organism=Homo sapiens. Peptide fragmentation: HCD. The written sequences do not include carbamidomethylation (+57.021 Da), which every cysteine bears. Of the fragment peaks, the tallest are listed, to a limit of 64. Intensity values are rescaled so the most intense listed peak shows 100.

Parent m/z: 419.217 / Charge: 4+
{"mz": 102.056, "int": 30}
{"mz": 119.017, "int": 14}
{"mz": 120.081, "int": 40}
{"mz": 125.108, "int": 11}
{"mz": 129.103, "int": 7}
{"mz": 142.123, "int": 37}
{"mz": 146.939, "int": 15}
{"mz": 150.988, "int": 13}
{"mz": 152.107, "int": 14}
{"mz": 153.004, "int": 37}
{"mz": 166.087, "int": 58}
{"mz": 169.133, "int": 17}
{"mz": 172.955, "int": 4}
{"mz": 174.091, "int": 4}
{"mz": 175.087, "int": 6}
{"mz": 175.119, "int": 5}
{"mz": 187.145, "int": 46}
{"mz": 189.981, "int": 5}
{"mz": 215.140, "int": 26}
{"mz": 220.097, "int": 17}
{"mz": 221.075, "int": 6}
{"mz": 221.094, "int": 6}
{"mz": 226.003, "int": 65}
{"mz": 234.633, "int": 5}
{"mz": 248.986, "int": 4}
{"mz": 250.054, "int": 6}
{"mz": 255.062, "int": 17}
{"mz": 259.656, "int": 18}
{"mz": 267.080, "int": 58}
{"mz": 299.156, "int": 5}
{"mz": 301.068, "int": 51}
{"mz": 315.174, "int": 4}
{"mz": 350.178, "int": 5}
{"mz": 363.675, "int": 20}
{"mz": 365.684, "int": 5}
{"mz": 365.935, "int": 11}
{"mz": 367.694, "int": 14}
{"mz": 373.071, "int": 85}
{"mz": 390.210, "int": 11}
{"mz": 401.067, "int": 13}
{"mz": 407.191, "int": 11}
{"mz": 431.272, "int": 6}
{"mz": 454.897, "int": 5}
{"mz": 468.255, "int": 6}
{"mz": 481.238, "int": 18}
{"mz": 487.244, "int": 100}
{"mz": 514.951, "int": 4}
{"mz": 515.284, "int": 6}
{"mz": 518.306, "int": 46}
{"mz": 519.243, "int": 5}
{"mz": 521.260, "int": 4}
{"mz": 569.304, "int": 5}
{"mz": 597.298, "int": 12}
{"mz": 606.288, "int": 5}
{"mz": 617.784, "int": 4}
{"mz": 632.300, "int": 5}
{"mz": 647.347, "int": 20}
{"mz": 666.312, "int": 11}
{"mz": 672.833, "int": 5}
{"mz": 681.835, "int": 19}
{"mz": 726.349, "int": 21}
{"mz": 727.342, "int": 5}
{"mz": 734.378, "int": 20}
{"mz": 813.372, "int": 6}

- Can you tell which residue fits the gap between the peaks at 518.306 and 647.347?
  The step is 129.041; glutamate (E) has residue mass 129.043 and matches it.

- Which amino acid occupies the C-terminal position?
  Lysine, K.

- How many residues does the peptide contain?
  Length: 14 residues.

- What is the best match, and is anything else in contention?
  LTPVRDEESESQRK
Estimated confidence: 0.99

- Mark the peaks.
  102.056 (E immonium); 129.103 (y(1)-18); 187.145 (a(2)); 215.140 (b(2)); 259.656 (y(4)(2+)); 315.174 (y(5)-18(2+)); 365.684 (y(12)(4+)); 367.694 (y(6)(2+)); 431.272 (y(3)); 454.897 (y(11)(3+)); 468.255 (internal PVRD); 487.244 (y(12)(3+)); 518.306 (y(4)); 597.298 (internal PVRDE); 632.300 (y(10)(2+)); 647.347 (y(5)); 672.833 (y(11)-18(2+)); 681.835 (y(11)(2+)); 734.378 (y(6))